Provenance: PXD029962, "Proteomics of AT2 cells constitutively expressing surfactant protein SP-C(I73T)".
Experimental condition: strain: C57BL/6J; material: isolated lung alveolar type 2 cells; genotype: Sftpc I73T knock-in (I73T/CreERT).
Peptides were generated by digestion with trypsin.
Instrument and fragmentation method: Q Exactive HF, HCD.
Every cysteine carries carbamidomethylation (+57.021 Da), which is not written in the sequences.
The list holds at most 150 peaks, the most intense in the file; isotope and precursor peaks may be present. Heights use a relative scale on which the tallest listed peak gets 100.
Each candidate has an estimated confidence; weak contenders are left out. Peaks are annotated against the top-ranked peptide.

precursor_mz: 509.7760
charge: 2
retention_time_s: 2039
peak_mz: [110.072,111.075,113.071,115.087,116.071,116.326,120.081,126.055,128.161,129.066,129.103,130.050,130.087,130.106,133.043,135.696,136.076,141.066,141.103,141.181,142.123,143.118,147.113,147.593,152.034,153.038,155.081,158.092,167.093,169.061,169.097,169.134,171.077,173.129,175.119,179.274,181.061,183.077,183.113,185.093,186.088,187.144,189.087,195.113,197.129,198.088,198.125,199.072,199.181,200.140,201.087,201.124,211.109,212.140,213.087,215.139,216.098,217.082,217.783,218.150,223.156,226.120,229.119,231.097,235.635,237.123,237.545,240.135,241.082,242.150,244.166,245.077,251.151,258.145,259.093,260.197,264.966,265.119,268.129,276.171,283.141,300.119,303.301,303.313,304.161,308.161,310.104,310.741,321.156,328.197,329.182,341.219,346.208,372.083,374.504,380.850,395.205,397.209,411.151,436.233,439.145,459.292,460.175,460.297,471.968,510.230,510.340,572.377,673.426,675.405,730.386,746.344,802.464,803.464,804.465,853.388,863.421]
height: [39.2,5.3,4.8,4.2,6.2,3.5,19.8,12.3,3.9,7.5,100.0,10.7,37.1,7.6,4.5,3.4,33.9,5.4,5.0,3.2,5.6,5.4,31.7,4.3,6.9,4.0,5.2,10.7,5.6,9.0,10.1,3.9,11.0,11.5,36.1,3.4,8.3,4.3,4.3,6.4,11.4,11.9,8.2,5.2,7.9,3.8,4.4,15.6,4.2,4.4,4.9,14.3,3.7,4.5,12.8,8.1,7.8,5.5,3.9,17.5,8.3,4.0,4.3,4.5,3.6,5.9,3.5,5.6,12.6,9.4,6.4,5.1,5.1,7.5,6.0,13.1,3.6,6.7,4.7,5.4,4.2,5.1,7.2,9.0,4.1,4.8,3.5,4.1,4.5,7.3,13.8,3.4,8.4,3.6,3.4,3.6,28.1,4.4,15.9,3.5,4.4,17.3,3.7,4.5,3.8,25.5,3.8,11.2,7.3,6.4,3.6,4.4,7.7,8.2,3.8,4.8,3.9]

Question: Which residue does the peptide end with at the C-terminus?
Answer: Lysine, K.

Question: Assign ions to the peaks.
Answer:
129.103: y1-H2O
130.087: y1-NH3
147.113: y1
218.150: y2
459.292: y4
199.072: b2-H2O
201.124: y2-NH3
329.182: y3-NH3
572.377: y5
346.208: y3
189.087: a2
802.464: y7
130.106: y1-H2O isotope
328.197: y3-H2O
673.426: y6
217.082: b2
460.297: y4 isotope
200.140: y2-H2O

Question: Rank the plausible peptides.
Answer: ESETLLQAK
Certainty: very high

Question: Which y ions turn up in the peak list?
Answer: y1, y2, y3, y4, y5, y6 and y7.